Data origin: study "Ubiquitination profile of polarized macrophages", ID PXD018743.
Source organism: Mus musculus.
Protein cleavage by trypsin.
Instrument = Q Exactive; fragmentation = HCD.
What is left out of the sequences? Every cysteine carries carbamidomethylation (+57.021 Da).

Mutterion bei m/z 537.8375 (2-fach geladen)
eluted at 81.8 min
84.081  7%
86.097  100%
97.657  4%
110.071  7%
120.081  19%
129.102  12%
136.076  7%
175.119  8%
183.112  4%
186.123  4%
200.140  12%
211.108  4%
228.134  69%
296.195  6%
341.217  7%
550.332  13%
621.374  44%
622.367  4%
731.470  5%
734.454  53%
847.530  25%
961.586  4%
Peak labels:
- 175.12: y1
- 550.33: y4
- 621.37: y5
- 734.45: y6
- 847.53: y7
- 961.59: y8
- 228.13: b2
- 341.22: b3
- 211.11: b2-NH3
- 200.14: a2
- 86.10: immonium L/I
- 136.08: immonium Y
Best hit: LNILALVYR
How sure: confident, 99%
Calculated mass: 1073.6597 Da | Mass error: +0.7 ppm | Intensity explained: 83% | Backbone bonds with an ion: 6 of 8 | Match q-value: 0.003 | Observed mass: 1073.660 Da | Residues the ladder does not order: L6-Y8